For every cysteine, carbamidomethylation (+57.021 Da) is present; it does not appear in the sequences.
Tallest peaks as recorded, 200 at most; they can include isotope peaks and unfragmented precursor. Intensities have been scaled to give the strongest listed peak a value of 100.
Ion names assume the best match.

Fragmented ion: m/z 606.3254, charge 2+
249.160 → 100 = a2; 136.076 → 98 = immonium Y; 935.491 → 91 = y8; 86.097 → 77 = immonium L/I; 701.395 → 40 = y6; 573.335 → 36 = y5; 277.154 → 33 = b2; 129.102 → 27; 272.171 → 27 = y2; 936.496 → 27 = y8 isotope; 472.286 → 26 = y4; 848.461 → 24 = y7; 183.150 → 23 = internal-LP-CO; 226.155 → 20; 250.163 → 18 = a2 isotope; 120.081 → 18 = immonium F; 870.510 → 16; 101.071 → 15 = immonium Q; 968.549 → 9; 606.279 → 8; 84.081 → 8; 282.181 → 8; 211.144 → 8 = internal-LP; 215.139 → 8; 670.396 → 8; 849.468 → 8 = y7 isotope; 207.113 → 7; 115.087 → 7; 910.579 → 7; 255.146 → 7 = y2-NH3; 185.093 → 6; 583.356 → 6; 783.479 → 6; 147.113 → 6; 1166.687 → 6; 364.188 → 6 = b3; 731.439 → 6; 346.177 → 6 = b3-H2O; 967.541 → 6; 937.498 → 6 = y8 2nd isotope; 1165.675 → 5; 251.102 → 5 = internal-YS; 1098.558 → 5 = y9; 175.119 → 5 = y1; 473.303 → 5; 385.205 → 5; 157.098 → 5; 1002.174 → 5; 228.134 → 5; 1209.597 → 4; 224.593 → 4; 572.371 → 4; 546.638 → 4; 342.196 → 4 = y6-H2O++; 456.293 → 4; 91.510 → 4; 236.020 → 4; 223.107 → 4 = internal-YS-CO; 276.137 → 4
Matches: {"LYSFQTSLPR": "99%"}
Modifications: none; Chemical formula: C56H86N14O16; Monoisotopic mass: 1210.6346 Da; Mass error: +1.3 ppm; Cleavages seen: 8 of 9; Taxon: Homo sapiens

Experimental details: The biological source of the sample is Homo sapiens. Frag. method: HCD.